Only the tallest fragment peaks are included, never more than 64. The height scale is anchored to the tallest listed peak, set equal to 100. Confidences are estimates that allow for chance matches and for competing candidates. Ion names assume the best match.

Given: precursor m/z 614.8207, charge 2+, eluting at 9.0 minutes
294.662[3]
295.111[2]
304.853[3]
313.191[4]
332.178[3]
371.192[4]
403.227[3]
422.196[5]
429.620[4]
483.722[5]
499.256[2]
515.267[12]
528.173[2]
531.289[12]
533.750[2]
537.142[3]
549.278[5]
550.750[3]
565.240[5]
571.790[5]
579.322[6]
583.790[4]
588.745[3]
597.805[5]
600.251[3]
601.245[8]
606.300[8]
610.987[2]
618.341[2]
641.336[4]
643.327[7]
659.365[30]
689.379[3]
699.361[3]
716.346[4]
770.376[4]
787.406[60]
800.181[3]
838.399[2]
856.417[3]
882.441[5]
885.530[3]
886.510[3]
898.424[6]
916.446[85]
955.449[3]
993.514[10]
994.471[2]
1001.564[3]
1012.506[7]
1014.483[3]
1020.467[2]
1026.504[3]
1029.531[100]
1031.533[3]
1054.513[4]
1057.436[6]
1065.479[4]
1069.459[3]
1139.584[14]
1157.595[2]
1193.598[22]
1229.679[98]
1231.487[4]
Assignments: 313.19 -> b3 | 371.19 -> int. QLE | 403.23 -> y3 | 515.27 -> y8²⁺ | 531.29 -> y4 | 606.30 -> prec-NH3²⁺ | 641.34 -> y5-H2O | 770.38 -> y6-NH3 | 787.41 -> y6 | 898.42 -> y7-H2O | 916.45 -> y7 | 955.45 -> b8 | 1012.51 -> y8-NH3 | 1029.53 -> y8 | 1054.51 -> b9 | 1139.58 -> y9-H2O | 1157.60 -> y9
Leading candidate: AQLEQQQEVR
How sure: 0.99
Modified residues: none
Chemical formula: C50H85N17O19
Precursor error: +4.9 ppm
Cleavages seen: 8 of 9
Precursor neutral mass: 1227.627 Da

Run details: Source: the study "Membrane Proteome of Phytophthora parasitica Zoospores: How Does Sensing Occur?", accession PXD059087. The sample was obtained from Phytophthora nicotianae. Sample details: material: zoospore cell body membrane fraction; time: zoospore stage; medium: V8 liquid medium, then 2% water agar for 7 days, zoospores released in water; extract: membrane-enriched (Mem-PER), SDS-PAGE gel band in-gel tryptic digest. Digestion protease: trypsin. The measurements were made on timsTOF Pro.